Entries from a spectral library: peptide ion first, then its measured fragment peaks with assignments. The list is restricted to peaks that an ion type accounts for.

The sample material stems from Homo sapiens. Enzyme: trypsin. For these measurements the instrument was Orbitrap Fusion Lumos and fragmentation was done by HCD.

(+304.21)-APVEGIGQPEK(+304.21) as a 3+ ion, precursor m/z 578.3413
143.118: 80 <int(GI-CO)>; 171.113: 34 <int(GI)>; 186.087: 45 <int(GQ)>
199.107: 59 <int(PE-CO)>; 209.092: 39 <int(PE-H2O)>; 227.102: 58 <int(PE)>
281.680: 41 <y2-H2O++>; 305.214: 52 <cleaved tag>; 339.212: 492 <y3++>
376.252: 461 <b1>; 394.236: 76 <y4-H2O++>; 451.320: 375 <y1>
473.305: 30 <b2>; 544.378: 53 <a3>; 562.353: 60 <y2-H2O>
572.373: 302 <b3>; 580.363: 251 <y2>; 677.416: 986 <y3>
701.416: 199 <b4>; 758.437: 1000 <b5>; 788.449: 37 <y4-NH3>
843.526: 56 <a6>; 845.469: 59 <y5-NH3>; 862.496: 64 <y5>
871.521: 117 <b6>; 928.543: 124 <b7>; 1056.600: 84 <b8>
Confidence in the match: 0.99

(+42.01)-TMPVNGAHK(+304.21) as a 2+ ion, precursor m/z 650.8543
110.071: 185 <immonium H>; 169.133: 251 <int(PV-CO)>; 197.128: 142 <int(PV)>
257.095: 294 <b2-H2O>; 305.214: 203 <cleaved tag>; 311.171: 214 <int(PVN)>
358.723: 134 <y4++>; 368.193: 141 <int(PVNG)>; 372.159: 194 <b3>
407.231: 131 <y5-NH3++>; 415.744: 453 <y5++>; 439.230: 113 <int(PVNGA)>
451.320: 825 <y1>; 465.278: 116 <y6++>; 505.292: 179 <y7-NH3++>
513.805: 1000 <y7++>; 576.288: 96 <int(PVNGAH)>; 579.324: 154 <y8++>
588.380: 855 <y2>; 642.291: 100 <b6>; 659.417: 169 <y3>
716.438: 392 <y4>; 830.481: 324 <y5>; 929.551: 199 <y6>
1026.602: 219 <y7>
Confidence in the match: 0.99

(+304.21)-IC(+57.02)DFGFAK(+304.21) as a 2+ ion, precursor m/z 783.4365
305.214: 419 <cleaved tag>; 390.304: 334 <a1>; 418.299: 780 <b1>
451.320: 722 <y1>; 522.357: 486 <y2>; 578.330: 166 <b2>
669.426: 234 <y3>; 693.356: 1000 <b3>; 726.447: 552 <y4>
774.438: 90 <precursor-H2O++>; 812.430: 131 <a4>; 840.425: 387 <b4>
873.516: 809 <y5>; 897.446: 381 <b5>; 988.542: 238 <y6>
1016.519: 271 <a6>; 1044.514: 517 <b6>; 1115.552: 507 <b7>
1148.573: 638 <y7>
Confidence in the match: 0.90
Competing matches: (+304.21)-LC(+57.02)DFGFAK(+304.21), probability 0.10

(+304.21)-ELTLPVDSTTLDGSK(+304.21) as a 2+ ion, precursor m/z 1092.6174
305.214: 109 <cleaved tag>; 406.262: 57 <a1>; 434.257: 469 <b1>
451.320: 221 <y1>; 519.346: 54 <a2>; 538.352: 94 <y2>
547.341: 313 <b2>; 595.373: 711 <y3>; 620.394: 56 <a3>
630.378: 171 <b3-H2O>; 648.389: 716 <b3>; 710.400: 278 <y4>
733.478: 150 <a4>; 743.462: 275 <b4-H2O>; 761.472: 865 <b4>
823.485: 144 <y5>; 924.532: 142 <y6>; 957.593: 120 <b6>
1025.578: 87 <y7>; 1072.620: 258 <b7>; 1083.611: 90 <precursor-H2O++>
1112.611: 360 <y8>; 1227.639: 201 <y9>; 1405.749: 97 <y11-H2O>
1423.759: 1000 <y11>; 1536.842: 132 <y12>; 1589.858: 193 <b12>
1637.889: 89 <y13>; 1750.973: 58 <y14>
Confidence in the match: 0.99